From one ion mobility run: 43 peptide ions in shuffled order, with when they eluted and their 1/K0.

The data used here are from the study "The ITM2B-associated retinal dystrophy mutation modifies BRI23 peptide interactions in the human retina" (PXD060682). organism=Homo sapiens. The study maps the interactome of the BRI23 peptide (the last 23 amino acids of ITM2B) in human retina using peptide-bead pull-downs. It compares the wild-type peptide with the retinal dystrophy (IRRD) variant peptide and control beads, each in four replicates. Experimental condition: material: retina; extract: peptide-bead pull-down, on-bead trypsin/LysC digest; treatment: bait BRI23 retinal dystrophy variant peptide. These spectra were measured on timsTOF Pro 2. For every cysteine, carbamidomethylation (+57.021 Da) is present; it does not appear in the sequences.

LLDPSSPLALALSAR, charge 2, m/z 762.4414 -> 1/K0 1.057, RT 41.4 min
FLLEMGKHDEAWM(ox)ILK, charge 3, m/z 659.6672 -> 1/K0 0.930, RT 37.4 min
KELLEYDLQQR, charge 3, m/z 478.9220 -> 1/K0 0.798, RT 21.4 min
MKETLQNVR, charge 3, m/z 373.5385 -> 1/K0 0.749, RT 9.3 min
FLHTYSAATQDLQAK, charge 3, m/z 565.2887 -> 1/K0 0.897, RT 18.6 min
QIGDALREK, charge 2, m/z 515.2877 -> 1/K0 0.883, RT 10.7 min
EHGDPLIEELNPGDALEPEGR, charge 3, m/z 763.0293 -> 1/K0 0.951, RT 33.8 min
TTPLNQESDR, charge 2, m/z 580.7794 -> 1/K0 0.889, RT 7.9 min
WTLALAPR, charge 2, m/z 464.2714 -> 1/K0 0.824, RT 31.8 min
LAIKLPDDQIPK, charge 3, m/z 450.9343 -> 1/K0 0.847, RT 28.6 min
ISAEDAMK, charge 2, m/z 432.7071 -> 1/K0 0.788, RT 8.4 min
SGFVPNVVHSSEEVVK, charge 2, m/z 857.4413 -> 1/K0 1.195, RT 25.0 min
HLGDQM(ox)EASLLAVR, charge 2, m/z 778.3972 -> 1/K0 1.058, RT 31.3 min
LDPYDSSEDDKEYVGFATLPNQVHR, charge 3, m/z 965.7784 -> 1/K0 1.195, RT 30.7 min
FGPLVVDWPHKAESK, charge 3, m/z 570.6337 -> 1/K0 0.844, RT 29.8 min
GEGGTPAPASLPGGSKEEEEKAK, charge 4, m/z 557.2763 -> 1/K0 0.877, RT 10.9 min
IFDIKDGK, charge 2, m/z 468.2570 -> 1/K0 0.825, RT 15.1 min
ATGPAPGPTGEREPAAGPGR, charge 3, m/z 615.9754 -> 1/K0 0.829, RT 9.7 min
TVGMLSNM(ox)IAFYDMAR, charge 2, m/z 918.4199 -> 1/K0 1.161, RT 37.7 min
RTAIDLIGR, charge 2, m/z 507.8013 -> 1/K0 0.855, RT 19.8 min
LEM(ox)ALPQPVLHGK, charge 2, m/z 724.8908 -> 1/K0 1.015, RT 29.0 min
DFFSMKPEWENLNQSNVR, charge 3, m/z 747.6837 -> 1/K0 0.920, RT 35.9 min
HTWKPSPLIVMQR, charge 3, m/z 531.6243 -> 1/K0 0.851, RT 25.0 min
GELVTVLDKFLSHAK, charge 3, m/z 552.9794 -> 1/K0 0.834, RT 41.6 min
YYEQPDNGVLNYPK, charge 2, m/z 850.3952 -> 1/K0 1.099, RT 23.1 min
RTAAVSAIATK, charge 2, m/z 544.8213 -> 1/K0 0.883, RT 8.7 min
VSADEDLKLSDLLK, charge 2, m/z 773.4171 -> 1/K0 1.108, RT 33.9 min
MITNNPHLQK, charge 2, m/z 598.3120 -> 1/K0 0.933, RT 9.3 min
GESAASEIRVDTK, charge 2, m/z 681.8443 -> 1/K0 1.004, RT 11.5 min
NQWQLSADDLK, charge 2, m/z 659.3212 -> 1/K0 0.981, RT 27.1 min
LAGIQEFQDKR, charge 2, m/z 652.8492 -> 1/K0 0.992, RT 18.1 min
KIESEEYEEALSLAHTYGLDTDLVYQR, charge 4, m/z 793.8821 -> 1/K0 1.040, RT 41.1 min
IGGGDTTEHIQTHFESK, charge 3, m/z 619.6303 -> 1/K0 0.868, RT 13.6 min
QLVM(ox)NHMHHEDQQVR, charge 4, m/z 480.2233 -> 1/K0 0.791, RT 6.3 min
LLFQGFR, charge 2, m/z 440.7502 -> 1/K0 0.775, RT 32.0 min
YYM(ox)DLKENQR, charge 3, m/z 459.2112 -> 1/K0 0.774, RT 14.9 min
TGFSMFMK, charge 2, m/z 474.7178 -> 1/K0 0.808, RT 31.2 min
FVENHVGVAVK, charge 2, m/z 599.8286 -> 1/K0 0.932, RT 13.1 min
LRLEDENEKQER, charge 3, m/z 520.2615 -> 1/K0 0.834, RT 7.9 min
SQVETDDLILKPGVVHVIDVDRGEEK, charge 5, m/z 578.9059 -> 1/K0 0.900, RT 31.7 min
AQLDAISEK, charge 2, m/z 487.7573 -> 1/K0 0.848, RT 12.5 min
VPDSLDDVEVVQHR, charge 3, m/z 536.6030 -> 1/K0 0.835, RT 22.5 min
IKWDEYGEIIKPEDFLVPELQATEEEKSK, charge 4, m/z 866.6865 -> 1/K0 1.100, RT 40.6 min